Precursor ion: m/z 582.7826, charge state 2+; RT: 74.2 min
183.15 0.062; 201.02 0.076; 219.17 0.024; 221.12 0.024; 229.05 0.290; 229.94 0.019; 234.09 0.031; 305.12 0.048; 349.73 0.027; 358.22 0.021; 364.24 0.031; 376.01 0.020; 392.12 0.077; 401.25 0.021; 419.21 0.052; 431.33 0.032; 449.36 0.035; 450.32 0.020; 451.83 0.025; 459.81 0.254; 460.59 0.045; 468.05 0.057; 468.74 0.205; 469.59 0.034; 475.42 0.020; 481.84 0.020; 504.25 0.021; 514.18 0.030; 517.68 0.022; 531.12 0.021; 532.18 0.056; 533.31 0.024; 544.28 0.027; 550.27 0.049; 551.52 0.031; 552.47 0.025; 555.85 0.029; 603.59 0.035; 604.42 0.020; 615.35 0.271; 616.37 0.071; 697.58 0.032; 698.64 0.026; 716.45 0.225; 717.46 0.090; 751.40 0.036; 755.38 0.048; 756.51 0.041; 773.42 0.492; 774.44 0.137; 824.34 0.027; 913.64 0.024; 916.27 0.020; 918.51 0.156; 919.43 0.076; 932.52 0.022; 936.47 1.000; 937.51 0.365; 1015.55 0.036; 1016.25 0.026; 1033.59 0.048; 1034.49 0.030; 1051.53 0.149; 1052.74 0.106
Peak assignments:
  234.09 y2 +SK
  305.12 y3 +A
  615.35 y5 +FY
  716.45 y6 +T
  773.42 y7 +G
  936.47 y8 +Y
  468.74 y8++
  1051.53 y9 +D
  229.05 b2 +ID
  392.12 b3 +Y
  449.36 b4 +G
  550.27 b5 +T
  755.38 y7-H2O
  918.51 y8-H2O
  459.81 y8-H2O++
  1033.59 y9-H2O
  431.33 b4-H2O
  532.18 b5-H2O
  201.02 a2
  364.24 a3
  533.31 b5-H2O 13C
  616.37 y5 13C
  717.46 y6 13C
  774.44 y7 13C
  937.51 y8 13C
Call: IDYGTFYASK
Confidence: confident
Other possibilities: -
Mods: none; Chemical formula: C55H77N11O17; Calculated monoisotopic mass: 1163.5499 Da; Explained intensity: 77%; Backbone bonds with an ion: 7 of 9; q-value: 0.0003; Neutral mass: 1163.551 Da; Stretches of unproven order: F6-Y7, S9-K10

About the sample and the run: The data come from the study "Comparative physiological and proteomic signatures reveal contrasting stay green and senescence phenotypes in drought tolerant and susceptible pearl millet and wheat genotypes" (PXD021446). Organisms in this study: Triticum aestivum and [Pennisetum] glaucum subsp. monodii. The sample: extract: total protein, SDS-PAGE pre-fractionated, in-gel tryptic digest. The protease used was trypsin. Which instrument and fragmentation? LTQ Orbitrap Elite and CID. Low-resolution MS/MS; allow 0.5 m/z on fragment masses.